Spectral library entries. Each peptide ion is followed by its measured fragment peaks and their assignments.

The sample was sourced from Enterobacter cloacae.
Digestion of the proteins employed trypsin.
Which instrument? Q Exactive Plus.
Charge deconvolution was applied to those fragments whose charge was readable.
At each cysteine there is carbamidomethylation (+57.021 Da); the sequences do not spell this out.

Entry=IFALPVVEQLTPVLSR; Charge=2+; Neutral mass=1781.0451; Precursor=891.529
│ Mass │ Relative intensity │ annotation │
│ 136.076 │ 1 │  │
│ 169.134 │ 4 │ internal-PV-CO │
│ 175.119 │ 2 │ y1 │
│ 197.129 │ 6 │ internal-PV │
│ 219.113 │ 2 │ internal-FA │
│ 233.165 │ 7 │ a2 │
│ 261.160 │ 28 │ b2 │
│ 296.198 │ 4 │ internal-PVV │
│ 310.213 │ 1 │ internal-LPV │
│ 332.198 │ 46 │ b3 │
│ 375.237 │ 1 │ y3 │
│ 417.287 │ 4 │ a4 │
│ 425.241 │ 3 │ internal-PVVE │
│ 429.253 │ 1 │ internal-FALP │
│ 445.282 │ 2 │ b4 │
│ 506.275 │ 1 │  │
│ 528.319 │ 1 │  │
│ 553.299 │ 2 │ internal-PVVEQ │
│ 571.358 │ 11 │ y5 │
│ 605.342 │ 1 │  │
│ 627.385 │ 2 │  │
│ 666.385 │ 2 │ internal-PVVEQL │
│ 672.406 │ 10 │ y6 │
│ 676.380 │ 2 │  │
│ 767.436 │ 1 │  │
│ 785.490 │ 6 │ y7 │
│ 789.466 │ 1 │  │
│ 913.549 │ 9 │ y8 │
│ 952.527 │ 1 │  │
│ 1024.579 │ 1 │ y9-H2O │
│ 1042.591 │ 16 │ y9 │
│ 1067.554 │ 2 │  │
│ 1141.660 │ 15 │ y10 │
│ 1223.644 │ 3 │  │
│ 1240.729 │ 5 │ y11 │
│ 1293.758 │ 1 │  │
│ 1319.765 │ 3 │ y12-H2O │
│ 1337.781 │ 100 │ y12 │
│ 1450.868 │ 4 │ y13 │
│ 1521.903 │ 4 │ y14 │
ID confidence: 0.99

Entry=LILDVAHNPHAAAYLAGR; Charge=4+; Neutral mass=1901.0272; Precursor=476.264
│ Mass │ Relative intensity │ annotation │
│ 136.076 │ 22 │ Imm-Y │
│ 175.119 │ 21 │ y1 │
│ 197.129 │ 12 │  │
│ 199.181 │ 85 │ a2 │
│ 201.124 │ 13 │ internal-LD-CO │
│ 209.104 │ 16 │ internal-AH │
│ 227.176 │ 22 │ b2 │
│ 229.119 │ 19 │ internal-LD │
│ 252.110 │ 20 │ internal-HN │
│ 303.178 │ 39 │ y3 │
│ 323.147 │ 10 │ internal-AHN │
│ 375.236 │ 11 │  │
│ 414.247 │ 16 │  │
│ 416.262 │ 27 │ y4 │
│ 513.763 │ 16 │  │
│ 537.243 │ 14 │  │
│ 579.326 │ 30 │ y5 │
│ 589.349 │ 14 │  │
│ 617.367 │ 13 │  │
│ 650.364 │ 37 │ y6 │
│ 657.369 │ 12 │  │
│ 686.401 │ 36 │  │
│ 721.400 │ 58 │ y7 │
│ 743.362 │ 12 │  │
│ 792.438 │ 51 │ y8 │
│ 856.444 │ 40 │  │
│ 884.441 │ 22 │  │
│ 929.498 │ 29 │ y9 │
│ 955.478 │ 20 │  │
│ 1026.549 │ 100 │ y10 │
│ 1097.553 │ 16 │  │
│ 1140.589 │ 19 │ y11 │
│ 1181.648 │ 13 │ b11 │
│ 1252.683 │ 19 │ b12 │
│ 1277.654 │ 23 │ y12 │
│ 1323.726 │ 15 │ b13 │
│ 1348.689 │ 43 │ y13 │
│ 1447.761 │ 29 │ y14 │
│ 1562.788 │ 46 │ y15 │
│ 1675.870 │ 24 │ y16 │
ID confidence: 0.99

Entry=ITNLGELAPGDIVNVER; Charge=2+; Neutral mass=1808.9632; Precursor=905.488
│ Mass │ Relative intensity │ annotation │
│ 175.114 │ 2 │  │
│ 200.134 │ 3 │  │
│ 216.093 │ 2 │  │
│ 228.129 │ 3 │  │
│ 300.150 │ 3 │  │
│ 311.171 │ 7 │ b3-H2O │
│ 329.181 │ 10 │ b3 │
│ 369.173 │ 2 │  │
│ 414.193 │ 3 │ internal-NLGE │
│ 414.265 │ 3 │ a4 │
│ 442.267 │ 2 │ b4 │
│ 480.210 │ 2 │  │
│ 498.221 │ 2 │  │
│ 515.247 │ 3 │  │
│ 517.275 │ 3 │ y4 │
│ 581.294 │ 2 │  │
│ 583.310 │ 2 │ y11-NH3++ │
│ 593.295 │ 3 │  │
│ 610.323 │ 2 │ b6-H2O │
│ 611.305 │ 5 │ b6-NH3 │
│ 616.344 │ 2 │ y5 │
│ 628.330 │ 5 │ b6 │
│ 664.330 │ 3 │  │
│ 682.341 │ 6 │  │
│ 699.368 │ 3 │  │
│ 724.390 │ 3 │ b7-NH3 │
│ 729.428 │ 10 │ y6 │
│ 741.413 │ 2 │ b7 │
│ 777.417 │ 2 │  │
│ 795.427 │ 5 │ b8-NH3 │
│ 901.478 │ 3 │ y8 │
│ 981.499 │ 2 │ y9-NH3 │
│ 998.528 │ 100 │ y9 │
│ 1069.566 │ 42 │ y10 │
│ 1182.650 │ 22 │ y11 │
│ 1311.693 │ 8 │ y12 │
│ 1368.714 │ 30 │ y13 │
│ 1481.797 │ 5 │ y14 │
│ 1894.961 │ 2 │  │
│ 2279.124 │ 3 │  │
ID confidence: 0.99

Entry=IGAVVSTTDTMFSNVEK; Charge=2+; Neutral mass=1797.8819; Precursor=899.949
│ Mass │ Relative intensity │ annotation │
│ 143.117 │ 5 │ a2 │
│ 147.112 │ 5 │ y1 │
│ 171.113 │ 21 │ b2 │
│ 171.149 │ 4 │  │
│ 175.120 │ 6 │  │
│ 197.129 │ 6 │  │
│ 200.139 │ 5 │  │
│ 228.135 │ 20 │ internal-GAV │
│ 242.150 │ 51 │ b3 │
│ 243.133 │ 4 │  │
│ 270.181 │ 5 │ internal-AVV │
│ 276.155 │ 4 │ y2 │
│ 296.198 │ 5 │  │
│ 299.208 │ 4 │  │
│ 313.224 │ 34 │ a4 │
│ 327.203 │ 19 │ internal-GAVV │
│ 341.219 │ 33 │ b4 │
│ 395.268 │ 4 │  │
│ 410.242 │ 4 │  │
│ 412.293 │ 5 │ a5 │
│ 440.289 │ 4 │ b5 │
│ 489.266 │ 6 │ y4 │
│ 576.300 │ 15 │ y5 │
│ 723.365 │ 10 │ y6 │
│ 841.416 │ 4 │  │
│ 854.410 │ 7 │ y7 │
│ 883.429 │ 4 │  │
│ 955.461 │ 13 │ y8 │
│ 971.458 │ 12 │  │
│ 991.514 │ 5 │  │
│ 1070.495 │ 9 │ y9 │
│ 1084.506 │ 5 │  │
│ 1171.528 │ 18 │ y10 │
│ 1197.626 │ 5 │  │
│ 1272.585 │ 25 │ y11 │
│ 1341.600 │ 7 │ y12-H2O │
│ 1359.614 │ 83 │ y12 │
│ 1458.682 │ 52 │ y13 │
│ 1618.831 │ 8 │  │
│ 1732.854 │ 100 │  │
ID confidence: 0.99

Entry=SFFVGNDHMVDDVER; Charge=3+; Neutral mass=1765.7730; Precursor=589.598
│ Mass │ Relative intensity │ annotation │
│ 127.086 │ 7 │  │
│ 129.102 │ 16 │  │
│ 130.086 │ 8 │  │
│ 136.076 │ 29 │  │
│ 141.101 │ 7 │  │
│ 162.091 │ 7 │  │
│ 169.134 │ 9 │  │
│ 171.149 │ 18 │  │
│ 175.120 │ 27 │ y1 │
│ 185.092 │ 9 │  │
│ 197.129 │ 14 │  │
│ 199.144 │ 20 │  │
│ 199.181 │ 14 │  │
│ 203.102 │ 7 │  │
│ 207.113 │ 100 │ a2 │
│ 219.149 │ 20 │  │
│ 235.107 │ 26 │ b2 │
│ 298.176 │ 14 │  │
│ 403.230 │ 14 │ y3 │
│ 518.259 │ 7 │ y4 │
│ 532.286 │ 7 │  │
│ 582.270 │ 14 │  │
│ 633.287 │ 15 │ y5 │
│ 661.350 │ 9 │  │
│ 732.351 │ 24 │ y6 │
│ 738.364 │ 13 │  │
│ 747.378 │ 8 │  │
│ 748.383 │ 23 │  │
│ 786.448 │ 12 │  │
│ 816.427 │ 8 │  │
│ 861.470 │ 9 │  │
│ 863.393 │ 40 │ y7 │
│ 951.459 │ 7 │  │
│ 974.547 │ 11 │  │
│ 982.573 │ 7 │  │
│ 1000.449 │ 14 │ y8 │
│ 1000.458 │ 12 │  │
│ 1286.542 │ 73 │ y11 │
│ 1385.609 │ 45 │ y12 │
│ 1532.681 │ 42 │ y13 │
ID confidence: 0.99

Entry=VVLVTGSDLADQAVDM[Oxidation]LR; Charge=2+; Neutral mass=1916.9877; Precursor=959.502
│ Mass │ Relative intensity │ annotation │
│ 171.150 │ 27 │ a2 │
│ 175.120 │ 10 │ y1 │
│ 185.165 │ 16 │ internal-VL-CO │
│ 199.145 │ 77 │ b2 │
│ 201.124 │ 8 │ internal-VT │
│ 213.161 │ 15 │ internal-VL │
│ 267.208 │ 11 │  │
│ 312.229 │ 95 │ b3 │
│ 314.208 │ 9 │ internal-LVT │
│ 361.136 │ 7 │ internal-TGSD │
│ 371.239 │ 9 │ y3-CH4SO │
│ 383.303 │ 10 │ a4 │
│ 395.267 │ 10 │  │
│ 411.299 │ 15 │ b4 │
│ 435.240 │ 16 │ y3 │
│ 486.269 │ 7 │ y4-CH4SO │
│ 550.268 │ 25 │ y4 │
│ 649.336 │ 16 │ y5 │
│ 656.380 │ 8 │ y6-CH4SO │
│ 720.373 │ 20 │ y6 │
│ 784.437 │ 16 │ y7-CH4SO │
│ 831.407 │ 10 │ y7-NH3 │
│ 848.432 │ 26 │ y7 │
│ 899.462 │ 19 │ y8-CH4SO │
│ 963.460 │ 38 │ y8 │
│ 970.499 │ 22 │ y9-CH4SO │
│ 1034.497 │ 50 │ y9 │
│ 1083.582 │ 15 │ y10-CH4SO │
│ 1147.581 │ 27 │ y10 │
│ 1198.613 │ 14 │ y11-CH4SO │
│ 1262.609 │ 22 │ y11 │
│ 1285.644 │ 14 │ y12-CH4SO │
│ 1342.665 │ 43 │ y13-CH4SO │
│ 1349.642 │ 22 │ y12 │
│ 1406.663 │ 64 │ y13 │
│ 1443.711 │ 69 │ y14-CH4SO │
│ 1489.701 │ 11 │ y14-H2O │
│ 1507.710 │ 100 │ y14 │
│ 1542.778 │ 15 │ y15-CH4SO │
│ 1606.780 │ 24 │ y15 │
ID confidence: 0.99